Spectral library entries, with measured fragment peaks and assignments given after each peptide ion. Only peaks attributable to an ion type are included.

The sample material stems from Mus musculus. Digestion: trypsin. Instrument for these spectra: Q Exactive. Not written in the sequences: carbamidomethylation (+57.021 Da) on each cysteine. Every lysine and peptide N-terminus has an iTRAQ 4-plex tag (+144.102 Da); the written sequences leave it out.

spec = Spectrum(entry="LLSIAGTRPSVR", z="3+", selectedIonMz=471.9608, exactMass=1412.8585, masses=np.array([112.087, 145.109, 158.093, 175.119, 230.198, 258.193, 296.197, 314.208, 440.298, 441.246, 458.272, 458.310, 522.302, 553.382, 569.839, 578.844, 698.394, 755.416, 826.454, 1026.570]), heights=np.array([102, 657, 157, 999, 128, 168, 128, 122, 256, 98, 547, 246, 356, 154, 92, 675, 91, 375, 476, 275]), assignment=["imm R-NH3", "tag ion", "y1-NH3", "y1", "a1", "b1", "int. LSI-H2O", "int. LSI", "b3-H2O", "y4-NH3", "y4", "b3", "y10^2", "b4-H2O", "y11-H2O^2", "y11^2", "y6-NH3", "y7-NH3", "y8-NH3", "y10-NH3"])
How sure: 0.99

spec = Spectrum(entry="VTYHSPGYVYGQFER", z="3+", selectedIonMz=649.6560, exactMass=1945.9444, masses=np.array([110.071, 120.081, 136.076, 145.108, 155.081, 158.092, 175.119, 185.092, 186.087, 224.103, 225.098, 242.114, 244.178, 290.150, 318.144, 323.177, 345.225, 349.150, 357.688, 366.693, 415.220, 434.203, 434.725, 443.731, 451.228, 480.294, 490.279, 508.289, 516.254, 525.262, 579.290, 617.353, 619.284, 636.310, 645.348, 704.385, 714.371, 732.382, 782.347, 799.373, 898.442, 1061.505, 1118.526, 1215.579, 1302.612]), heights=np.array([521, 49, 397, 155, 243, 63, 377, 50, 54, 52, 75, 85, 78, 186, 276, 263, 182, 73, 79, 321, 62, 94, 125, 321, 73, 226, 99, 472, 57, 80, 86, 212, 53, 522, 165, 49, 111, 159, 83, 999, 500, 178, 374, 385, 54]), assignment=["imm H", "imm F", "imm Y", "tag ion", "int. PG", "y1-NH3", "y1", "int. SP", "int. GQ", "int. SPG-H2O", "int. HS", "int. SPG", "b1", "y4^2", "int. PGY", "b4^2", "b2", "int. YGQ", "b5-H2O^2", "b5^2", "b6^2", "y3-NH3", "b7-H2O^2", "b7^2", "y3", "a3", "b3-H2O", "b3", "b8-H2O^2", "b8^2", "y4", "a4", "y5-NH3", "y5", "b4", "a5", "b5-H2O", "b5", "y6-NH3", "y6", "y7", "y8", "y9", "y10", "y11"])
How sure: 0.99